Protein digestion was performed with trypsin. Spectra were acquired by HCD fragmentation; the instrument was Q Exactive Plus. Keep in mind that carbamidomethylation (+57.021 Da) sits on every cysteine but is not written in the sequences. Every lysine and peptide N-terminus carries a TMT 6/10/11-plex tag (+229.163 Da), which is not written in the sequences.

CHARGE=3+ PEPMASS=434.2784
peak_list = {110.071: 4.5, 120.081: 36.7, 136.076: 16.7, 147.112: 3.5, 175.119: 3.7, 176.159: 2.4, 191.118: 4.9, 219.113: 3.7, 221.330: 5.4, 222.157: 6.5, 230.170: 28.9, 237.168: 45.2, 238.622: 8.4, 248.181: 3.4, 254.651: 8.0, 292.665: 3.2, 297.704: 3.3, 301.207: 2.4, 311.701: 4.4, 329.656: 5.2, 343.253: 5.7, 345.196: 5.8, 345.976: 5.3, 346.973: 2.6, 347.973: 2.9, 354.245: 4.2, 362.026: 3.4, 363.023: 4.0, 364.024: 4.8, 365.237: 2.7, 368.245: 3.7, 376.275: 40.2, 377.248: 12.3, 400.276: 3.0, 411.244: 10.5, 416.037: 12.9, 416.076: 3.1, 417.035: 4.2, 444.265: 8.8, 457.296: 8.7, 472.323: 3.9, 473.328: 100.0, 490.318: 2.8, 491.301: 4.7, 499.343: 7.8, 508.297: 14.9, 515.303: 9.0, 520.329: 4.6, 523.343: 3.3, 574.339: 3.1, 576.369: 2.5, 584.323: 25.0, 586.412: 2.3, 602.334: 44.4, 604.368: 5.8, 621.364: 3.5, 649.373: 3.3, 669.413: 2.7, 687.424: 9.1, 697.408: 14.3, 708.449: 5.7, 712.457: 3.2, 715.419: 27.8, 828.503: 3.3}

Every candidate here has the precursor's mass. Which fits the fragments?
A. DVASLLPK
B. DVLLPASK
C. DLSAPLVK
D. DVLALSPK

Answer: A
Totals of matched b and y ions: 10 for A, 3 for B, 2 for C and 6 for D.

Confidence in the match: 99%
Peak assignments: 230.170 [tag ion] | 237.168 [y2²⁺] | 345.196 [b1] | 376.275 [y1] | 444.265 [b2] | 473.328 [y2] | 515.303 [b3] | 574.339 [a4] | 584.323 [b4-H2O] | 586.412 [y3] | 602.334 [b4] | 687.424 [a5] | 697.408 [b5-H2O] | 715.419 [b5] | 828.503 [b6]